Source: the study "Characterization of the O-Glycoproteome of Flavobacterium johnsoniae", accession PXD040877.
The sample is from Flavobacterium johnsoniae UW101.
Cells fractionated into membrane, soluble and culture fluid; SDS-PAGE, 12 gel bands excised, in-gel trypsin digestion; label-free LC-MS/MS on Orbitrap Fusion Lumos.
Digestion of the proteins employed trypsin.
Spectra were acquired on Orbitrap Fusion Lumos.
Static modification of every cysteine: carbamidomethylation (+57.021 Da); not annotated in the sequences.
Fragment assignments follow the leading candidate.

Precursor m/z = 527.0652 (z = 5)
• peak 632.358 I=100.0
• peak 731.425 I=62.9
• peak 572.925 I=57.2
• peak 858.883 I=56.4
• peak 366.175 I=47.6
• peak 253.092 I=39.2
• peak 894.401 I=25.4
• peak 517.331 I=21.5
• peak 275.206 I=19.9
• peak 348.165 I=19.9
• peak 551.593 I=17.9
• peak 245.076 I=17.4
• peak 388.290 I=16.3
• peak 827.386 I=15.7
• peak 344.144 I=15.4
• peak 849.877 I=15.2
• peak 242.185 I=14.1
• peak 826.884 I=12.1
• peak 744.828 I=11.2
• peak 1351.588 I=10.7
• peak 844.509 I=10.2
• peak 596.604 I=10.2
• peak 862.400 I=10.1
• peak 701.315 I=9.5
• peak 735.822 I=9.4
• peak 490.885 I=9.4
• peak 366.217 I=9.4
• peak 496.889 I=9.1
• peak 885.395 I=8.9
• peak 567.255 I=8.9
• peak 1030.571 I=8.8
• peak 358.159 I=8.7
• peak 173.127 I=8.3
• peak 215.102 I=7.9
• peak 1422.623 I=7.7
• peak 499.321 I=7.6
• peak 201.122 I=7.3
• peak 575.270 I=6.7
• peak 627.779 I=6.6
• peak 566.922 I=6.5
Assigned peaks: internal-SL-CO (173.127), internal-SL (201.122), internal-VD (215.102), internal-LK (242.185), internal-DE (245.076), b2 (253.092), y2 (275.206), internal-VDE (344.144), b3-H2O (348.165), internal-DEL (358.159), b3 (366.175), y6 2+ (366.217), y3 (388.290), b12 3+ (496.889), y4-H2O (499.321), y4 (517.331), b14 3+ (572.925), b15 3+ (596.604), b10 2+ (627.779), y5 (632.358), b11 2+ (701.315), y6 (731.425), b12-H2O 2+ (735.822), b12 2+ (744.828), y7 (844.509), b14-H2O 2+ (849.877), b14 2+ (858.883), b15-H2O 2+ (885.395), b15 2+ (894.401), y9 (1030.571)
Call: HDIPM(+15.99)KDYHTFSLDALVDELKK [confident, 99%]
Precursor mass error: -5.9 ppm
Intensity explained: 86%
Backbone bonds with an ion: 13 of 21
Protein's organism: Flavobacterium johnsoniae
Observed mass: 2630.290 Da
Residues the ladder does not order: H1-D2, P4-T10